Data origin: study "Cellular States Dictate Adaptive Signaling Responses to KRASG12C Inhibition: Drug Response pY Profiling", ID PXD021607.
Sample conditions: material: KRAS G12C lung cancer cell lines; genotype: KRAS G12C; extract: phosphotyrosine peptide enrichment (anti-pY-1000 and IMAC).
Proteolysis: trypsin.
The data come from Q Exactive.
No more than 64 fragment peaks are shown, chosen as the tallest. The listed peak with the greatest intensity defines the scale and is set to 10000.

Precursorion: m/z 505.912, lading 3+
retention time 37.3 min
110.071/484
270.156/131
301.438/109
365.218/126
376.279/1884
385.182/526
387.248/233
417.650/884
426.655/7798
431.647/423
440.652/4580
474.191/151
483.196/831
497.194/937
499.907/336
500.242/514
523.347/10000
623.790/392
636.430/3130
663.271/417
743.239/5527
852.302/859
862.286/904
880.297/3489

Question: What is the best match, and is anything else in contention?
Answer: [Acetyl]-ARDY[Phospho]DHLFK[TMT6plex]
How sure: 0.99

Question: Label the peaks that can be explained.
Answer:
110.07 → imm H
270.16 → b2
376.28 → y1
385.18 → b3
387.25 → y4^2
431.65 → b6-H2O^2
440.65 → b6^2
497.19 → b7^2
499.91 → parent-H2O^3
500.24 → parent-H2O^3 M+1
523.35 → y2
623.79 → y7^2
636.43 → y3
743.24 → b5
852.30 → a6
862.29 → b6-H2O
880.30 → b6

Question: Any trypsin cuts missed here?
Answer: Cleavage was missed after R2, for a total of 1.

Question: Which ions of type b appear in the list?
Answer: b2, b3, b5, b6 and b7.